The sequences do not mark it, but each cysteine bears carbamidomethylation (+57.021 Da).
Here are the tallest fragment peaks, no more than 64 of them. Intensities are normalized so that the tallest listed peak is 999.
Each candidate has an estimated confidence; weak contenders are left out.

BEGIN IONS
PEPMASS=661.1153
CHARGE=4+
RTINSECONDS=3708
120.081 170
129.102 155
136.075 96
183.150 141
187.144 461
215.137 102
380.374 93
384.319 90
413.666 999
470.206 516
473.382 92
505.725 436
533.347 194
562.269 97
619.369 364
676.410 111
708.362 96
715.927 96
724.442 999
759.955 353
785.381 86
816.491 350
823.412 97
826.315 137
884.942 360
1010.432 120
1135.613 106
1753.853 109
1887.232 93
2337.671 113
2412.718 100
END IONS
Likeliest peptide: DRHCAADLALAPLGDAQLVLLRPR (90%)
Chemical formula: C114H193N37O33S
Monoisotopic mass: 2640.4282 Da
Error: +1.5 ppm
Backbone bonds with an ion: 7 of 23
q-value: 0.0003
Protein's organism: Homo sapiens
Stretches of unproven order: D1-D7, P12-L13, G14-D15, A16-R24
Marked peaks:
ion	m/z
y9++	533.347
y11++	619.369
y13++	724.442
y14++	759.955
y15++	816.491
b7	826.315
b7++	413.666
b8++	470.206
b9	1010.432
b9++	505.725
b10++	562.269
y13-NH3++	715.927

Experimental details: The sample analysed here came from Homo sapiens. Sample conditions: run type: fraction series; material: kidney cortex biopsy, pooled; fraction: gel slice 20. Digestion enzyme: trypsin. Acquisition instrument: Q Exactive HF.